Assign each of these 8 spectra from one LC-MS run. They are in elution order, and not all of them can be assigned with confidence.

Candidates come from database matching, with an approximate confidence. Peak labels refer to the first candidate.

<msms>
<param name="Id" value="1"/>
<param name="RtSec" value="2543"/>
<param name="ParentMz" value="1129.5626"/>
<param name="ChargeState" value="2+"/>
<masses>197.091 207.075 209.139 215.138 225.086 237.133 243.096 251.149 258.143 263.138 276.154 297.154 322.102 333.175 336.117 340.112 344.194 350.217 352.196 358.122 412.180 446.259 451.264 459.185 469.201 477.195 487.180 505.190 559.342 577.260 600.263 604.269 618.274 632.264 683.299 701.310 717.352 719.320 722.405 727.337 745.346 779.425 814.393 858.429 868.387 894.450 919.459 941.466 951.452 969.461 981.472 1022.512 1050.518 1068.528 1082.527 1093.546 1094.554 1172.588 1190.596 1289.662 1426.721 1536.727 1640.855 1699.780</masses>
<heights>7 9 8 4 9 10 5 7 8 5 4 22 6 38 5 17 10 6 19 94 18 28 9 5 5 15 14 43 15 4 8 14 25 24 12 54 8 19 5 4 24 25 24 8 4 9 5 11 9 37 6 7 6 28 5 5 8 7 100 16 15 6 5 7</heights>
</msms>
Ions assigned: 276.15 -> y2 +EK | 333.18 -> y3 +G | 446.26 -> y4 +I | 559.34 -> y5 +I | 722.41 -> y6 +Y | 779.43 -> y7 +G | 894.45 -> y8 +D | 1022.51 -> y9 +Q | 1093.55 -> y10 +A | 1190.60 -> y11 +P | 1289.66 -> y12 +V | 1426.72 -> y13 +H | 1640.86 -> y15 +TL | 243.10 -> b2 +[Acetyl]-EA | 358.12 -> b3 +D | 505.19 -> b4 +F | 618.27 -> b5 +I | 719.32 -> b6 +T | 969.46 -> b8 +LH | 1068.53 -> b9 +V | 1536.73 -> b14 | 1699.78 -> b15 +Y | 258.14 -> y2-H2O | 1172.59 -> y11-H2O | 225.09 -> b2-H2O | 340.11 -> b3-H2O | 487.18 -> b4-H2O | 600.26 -> b5-H2O | 701.31 -> b6-H2O | 814.39 -> b7-H2O | 951.45 -> b8-H2O | 1050.52 -> b9-H2O | 477.20 -> a4 | 941.47 -> a8 | 209.14 -> int. HV-CO | 215.14 -> int. IT | 237.13 -> int. HV | 251.15 -> int. LH | 297.15 -> int. PAQ | 336.12 -> int. DGY | 350.22 -> int. LHV | 352.20 -> int. TLH | 412.18 -> int. PAQD | 451.26 -> int. TLHV | 469.20 -> int. PAQDG | 632.26 -> int. PAQDGY
Rank 1: [Acetyl]-EADFITLHVPAQDGYIIGEK (strong)
Organism: Flavobacterium johnsoniae

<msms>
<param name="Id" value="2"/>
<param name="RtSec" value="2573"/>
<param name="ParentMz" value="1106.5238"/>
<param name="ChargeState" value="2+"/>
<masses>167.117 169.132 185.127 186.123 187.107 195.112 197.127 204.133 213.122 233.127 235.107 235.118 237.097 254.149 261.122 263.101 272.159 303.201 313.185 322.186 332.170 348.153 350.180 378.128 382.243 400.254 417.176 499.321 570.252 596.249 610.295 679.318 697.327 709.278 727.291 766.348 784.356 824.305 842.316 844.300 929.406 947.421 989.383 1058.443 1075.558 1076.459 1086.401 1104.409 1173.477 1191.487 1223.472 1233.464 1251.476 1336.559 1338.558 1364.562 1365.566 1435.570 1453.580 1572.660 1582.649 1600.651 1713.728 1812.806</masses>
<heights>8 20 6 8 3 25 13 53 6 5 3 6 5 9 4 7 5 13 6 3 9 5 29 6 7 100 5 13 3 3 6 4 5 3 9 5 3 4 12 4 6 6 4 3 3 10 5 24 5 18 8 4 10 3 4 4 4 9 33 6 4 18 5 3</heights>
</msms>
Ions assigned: 204.13 -> y2 +GK | 303.20 -> y3 +V | 400.25 -> y4 +P | 499.32 -> y5 +V | 213.12 -> b2 +[Acetyl]-VA | 350.18 -> b3 +H | 610.30 -> b5 +PY | 697.33 -> b6 +S | 784.36 -> b7 +S | 947.42 -> b8 +Y | 1076.46 -> b9 +E | 1191.49 -> b10 +D | 596.25 -> b10++ | 1338.56 -> b11 +F | 1453.58 -> b12 +D | 727.29 -> b12++ | 1600.65 -> b13 +F | 1713.73 -> b14 +I | 1812.81 -> b15 +V | 186.12 -> y2-H2O | 187.11 -> y2-NH3 | 382.24 -> y4-H2O | 195.11 -> b2-H2O | 332.17 -> b3-H2O | 679.32 -> b6-H2O | 766.35 -> b7-H2O | 929.41 -> b8-H2O | 1058.44 -> b9-H2O | 1173.48 -> b10-H2O | 1435.57 -> b12-H2O | 1582.65 -> b13-H2O | 185.13 -> a2 | 322.19 -> a3 | 1572.66 -> a13 | 169.13 -> int. VP-CO | 197.13 -> int. VP | 233.13 -> int. PY-CO | 235.11 -> int. DF-CO | 235.12 -> int. HP | 254.15 -> int. PVG | 261.12 -> int. PY | 263.10 -> int. DF | 348.15 -> int. PYS | 378.13 -> int. DFD
Rank 1: [Acetyl]-VAHPYSSYEDFDFIVPVGK (weak)

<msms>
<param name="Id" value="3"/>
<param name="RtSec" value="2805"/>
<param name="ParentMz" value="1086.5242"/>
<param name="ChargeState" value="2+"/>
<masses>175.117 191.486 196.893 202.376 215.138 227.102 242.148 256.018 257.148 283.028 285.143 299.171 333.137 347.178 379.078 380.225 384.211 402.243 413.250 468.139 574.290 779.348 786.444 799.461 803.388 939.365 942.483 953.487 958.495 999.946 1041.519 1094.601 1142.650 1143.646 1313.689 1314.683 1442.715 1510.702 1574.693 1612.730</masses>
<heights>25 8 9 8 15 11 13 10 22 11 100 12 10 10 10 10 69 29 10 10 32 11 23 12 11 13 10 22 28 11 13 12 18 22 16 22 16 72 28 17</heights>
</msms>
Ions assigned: 175.12 -> y1 +R | 402.24 -> y3 +LN | 574.29 -> y5 +GD | 786.44 -> y7 +IV | 958.50 -> y9 +GD | 1574.69 -> y14 | 285.14 -> b2 +[Acetyl]-IE | 384.21 -> b3 +V | 953.49 -> b8 | 1510.70 -> y14-CH4SO | 779.35 -> y14-NH3++ | 257.15 -> a2 | 215.14 -> int. IT | 227.10 -> int. PE
Rank 1: [Acetyl]-IEVITPEENM[Oxidation]GDIVGDLNR (strong)
Organism: Flavobacterium johnsoniae

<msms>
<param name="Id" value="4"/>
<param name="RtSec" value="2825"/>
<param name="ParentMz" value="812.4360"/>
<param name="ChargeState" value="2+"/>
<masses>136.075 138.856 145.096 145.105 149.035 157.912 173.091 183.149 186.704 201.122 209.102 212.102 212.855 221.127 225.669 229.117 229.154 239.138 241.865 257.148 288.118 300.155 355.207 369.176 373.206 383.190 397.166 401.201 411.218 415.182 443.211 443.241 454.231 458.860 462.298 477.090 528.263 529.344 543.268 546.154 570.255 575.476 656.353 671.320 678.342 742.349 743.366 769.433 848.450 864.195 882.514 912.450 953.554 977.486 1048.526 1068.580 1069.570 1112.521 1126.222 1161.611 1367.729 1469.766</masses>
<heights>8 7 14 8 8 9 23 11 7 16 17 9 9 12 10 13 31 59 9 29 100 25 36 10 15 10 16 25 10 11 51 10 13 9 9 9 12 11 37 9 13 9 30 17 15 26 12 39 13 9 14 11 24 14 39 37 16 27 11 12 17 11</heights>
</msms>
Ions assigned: 355.21 -> y3 +HAK | 543.27 -> y5 +GM | 656.35 -> y6 +L | 769.43 -> y7 +I | 882.51 -> y8 +I | 953.55 -> y9 +A | 1068.58 -> y10 +D | 1367.73 -> y13 +ADI | 257.15 -> b2 +[Acetyl]-IT | 443.21 -> b4 +AD | 671.32 -> b6 +ID | 201.12 -> y2-NH3 | 239.14 -> b2-H2O | 229.15 -> a2 | 145.10 -> int. TA-CO | 173.09 -> int. TA | 209.10 -> int. HA | 229.12 -> int. DI | 288.12 -> int. TAD | 300.16 -> int. ADI | 401.20 -> int. TADI | 415.18 -> int. ADID
Rank 1: [Acetyl]-ITADIDAIILGMHAK (strong)
Organism: Flavobacterium johnsoniae

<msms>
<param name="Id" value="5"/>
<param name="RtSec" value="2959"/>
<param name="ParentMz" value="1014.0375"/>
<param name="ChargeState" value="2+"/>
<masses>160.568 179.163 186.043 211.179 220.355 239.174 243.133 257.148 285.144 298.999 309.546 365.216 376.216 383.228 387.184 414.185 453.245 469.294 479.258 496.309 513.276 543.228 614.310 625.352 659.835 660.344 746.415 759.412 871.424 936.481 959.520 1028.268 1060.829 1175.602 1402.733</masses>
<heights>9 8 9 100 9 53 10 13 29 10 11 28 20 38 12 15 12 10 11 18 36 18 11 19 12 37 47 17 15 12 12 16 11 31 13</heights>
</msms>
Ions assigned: 376.22 -> y4 | 513.28 -> y5 +H | 660.34 -> y6 +F | 759.41 -> y7 +V | 959.52 -> y9 +SI | 1175.60 -> y11 +TD | 1402.73 -> y13 +NI | 239.17 -> b2 +[Delta:H(2)C(2)]-VI | 383.23 -> b4 +SG | 496.31 -> b5 +L | 625.35 -> b6 +E | 365.22 -> b4-H2O | 211.18 -> a2 | 243.13 -> int. LE | 387.18 -> int. SGLE
Rank 1: [Delta:H(2)C(2)]-VISGLENITDSIVFHAGTK (strong)
Organism: Flavobacterium johnsoniae

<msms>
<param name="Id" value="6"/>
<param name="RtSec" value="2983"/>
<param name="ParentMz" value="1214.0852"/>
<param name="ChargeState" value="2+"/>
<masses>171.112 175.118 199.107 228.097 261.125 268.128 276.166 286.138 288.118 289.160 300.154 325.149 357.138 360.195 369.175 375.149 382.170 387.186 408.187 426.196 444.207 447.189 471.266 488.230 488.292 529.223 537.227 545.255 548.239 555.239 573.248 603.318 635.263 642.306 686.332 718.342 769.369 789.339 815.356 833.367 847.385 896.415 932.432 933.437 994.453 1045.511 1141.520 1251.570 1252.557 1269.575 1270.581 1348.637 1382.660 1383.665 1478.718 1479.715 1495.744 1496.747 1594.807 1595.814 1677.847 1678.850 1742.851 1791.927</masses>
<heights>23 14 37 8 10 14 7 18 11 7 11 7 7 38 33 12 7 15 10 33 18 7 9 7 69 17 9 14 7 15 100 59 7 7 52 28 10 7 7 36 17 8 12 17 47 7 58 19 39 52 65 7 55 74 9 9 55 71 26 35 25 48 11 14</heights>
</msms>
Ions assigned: 175.12 -> y1 +R | 289.16 -> y2 +N | 360.20 -> y3 +A | 488.29 -> y4 +K | 603.32 -> y5 +D | 718.34 -> y6 +D | 847.39 -> y7 +E | 994.45 -> y8 +F | 1141.52 -> y9 +F | 1269.58 -> y10 +Q | 1382.66 -> y11 +I | 1495.74 -> y12 +L | 1594.81 -> y13 +V | 199.11 -> b2 +[Delta:H(2)C(2)]-TA | 286.14 -> b3 +S | 387.19 -> b4 +T | 444.21 -> b5 +G | 573.25 -> b6 +E | 686.33 -> b7 +I | 833.37 -> b8 +M[Oxidation] | 932.43 -> b9 +V | 1045.51 -> b10 +L | 471.27 -> y4-NH3 | 1251.57 -> y10-H2O | 1252.56 -> y10-NH3 | 1478.72 -> y12-NH3 | 1677.85 -> y14-CH4SO | 268.13 -> b3-H2O | 369.18 -> b4-H2O | 426.20 -> b5-H2O | 555.24 -> b6-H2O | 769.37 -> b8-CH4SO | 815.36 -> b8-H2O | 171.11 -> a2 | 545.26 -> a6 | 261.13 -> int. IM[Oxidation] | 288.12 -> int. TGE | 300.15 -> int. GEI | 375.15 -> int. STGE | 447.19 -> int. GEIM[Oxidation] | 1270.58 -> y10 13C | 1383.67 -> y11 13C | 1479.72 -> y12-NH3 13C | 1496.75 -> y12 13C | 1595.81 -> y13 13C | 1678.85 -> y14-CH4SO 13C
Rank 1: [Delta:H(2)C(2)]-TASTGEIM[Oxidation]VLIQFFEDDKANR (strong)
Organism: Flavobacterium johnsoniae

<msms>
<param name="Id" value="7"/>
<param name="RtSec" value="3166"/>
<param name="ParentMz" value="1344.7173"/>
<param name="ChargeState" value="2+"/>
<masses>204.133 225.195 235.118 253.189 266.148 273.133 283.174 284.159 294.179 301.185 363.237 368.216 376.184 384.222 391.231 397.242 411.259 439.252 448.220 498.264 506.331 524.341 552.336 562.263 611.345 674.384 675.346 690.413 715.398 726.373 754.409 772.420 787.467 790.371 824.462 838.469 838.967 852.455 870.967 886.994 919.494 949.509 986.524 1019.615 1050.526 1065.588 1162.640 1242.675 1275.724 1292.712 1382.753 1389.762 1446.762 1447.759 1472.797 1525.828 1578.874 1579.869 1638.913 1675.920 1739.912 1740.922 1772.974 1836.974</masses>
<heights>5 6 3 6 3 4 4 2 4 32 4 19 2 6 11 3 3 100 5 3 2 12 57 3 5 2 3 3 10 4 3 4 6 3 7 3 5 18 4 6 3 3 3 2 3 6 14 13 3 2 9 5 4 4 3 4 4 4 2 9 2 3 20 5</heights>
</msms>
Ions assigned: 204.13 -> y2 +GK | 301.19 -> y3 +P | 448.22 -> y4 +M[Oxidation] | 562.26 -> y5 +N | 675.35 -> y6 +L | 790.37 -> y7 +D | 1050.53 -> y9 +FL | 1446.76 -> y13 | 1836.97 -> y17 | 253.19 -> b2 +[Delta:H(2)C(2)]-LL | 368.22 -> b3 +D | 439.25 -> b4 +A | 552.34 -> b5 +I | 715.40 -> b6 +Y | 852.46 -> b7 +H | 949.51 -> b8 +P | 1242.68 -> b11 +PPV | 1525.83 -> b14 +PSV | 1638.91 -> b15 +I | 283.17 -> y3-H2O | 284.16 -> y3-NH3 | 384.22 -> y4-CH4SO | 498.26 -> y5-CH4SO | 611.35 -> y6-CH4SO | 726.37 -> y7-CH4SO | 986.52 -> y9-CH4SO | 1382.75 -> y13-CH4SO | 1578.87 -> y15-CH4SO | 1772.97 -> y17-CH4SO | 754.41 -> b14-H2O++ | 225.20 -> a2 | 411.26 -> a4 | 524.34 -> a5 | 824.46 -> a7 | 235.12 -> int. HP | 294.18 -> int. PPV | 376.18 -> int. FLD | 391.23 -> int. PPPV | 397.24 -> int. PSVI | 1447.76 -> y13 13C | 1579.87 -> y15-CH4SO 13C
Rank 1: [Delta:H(2)C(2)]-LLDAIYHPPPVPSVIFLDLNM[Oxidation]PGK (strong)
Organism: Flavobacterium johnsoniae

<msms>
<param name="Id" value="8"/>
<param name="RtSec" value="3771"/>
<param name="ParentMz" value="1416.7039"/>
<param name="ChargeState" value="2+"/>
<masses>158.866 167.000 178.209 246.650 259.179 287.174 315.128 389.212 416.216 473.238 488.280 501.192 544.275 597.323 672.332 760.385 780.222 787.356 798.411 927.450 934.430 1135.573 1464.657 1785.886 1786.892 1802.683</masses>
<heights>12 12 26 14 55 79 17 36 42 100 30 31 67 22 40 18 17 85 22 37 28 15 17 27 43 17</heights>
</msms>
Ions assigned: 389.21 -> y4 | 488.28 -> y5 +V | 798.41 -> y7 +FY | 927.45 -> y8 +E | 1785.89 -> y16 | 287.17 -> b2 +[Delta:H(2)C(2)]-IF | 416.22 -> b3 +E | 473.24 -> b4 +G | 544.28 -> b5 +A | 672.33 -> b6 +Q | 787.36 -> b7 +D | 934.43 -> b8 +F | 259.18 -> a2 | 315.13 -> int. AQD | 597.32 -> int. PLLGTD | 1786.89 -> y16 13C
Rank 1: [Delta:H(2)C(2)]-IFEGAQDFLPLLGTDYVEFYVGNAK (strong)
Organism: Flavobacterium johnsoniae

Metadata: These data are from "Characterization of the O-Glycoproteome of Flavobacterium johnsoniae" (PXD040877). Sample organism: Flavobacterium johnsoniae UW101. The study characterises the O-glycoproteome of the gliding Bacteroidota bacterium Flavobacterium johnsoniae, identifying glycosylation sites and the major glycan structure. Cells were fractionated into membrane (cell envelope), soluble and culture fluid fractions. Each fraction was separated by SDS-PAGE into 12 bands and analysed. Recorded for this sample: strain: UW101; material: soluble fraction; extract: SDS-PAGE gel bands, trypsin digest. Enzyme: trypsin. Instrument for these spectra: Orbitrap Fusion Lumos.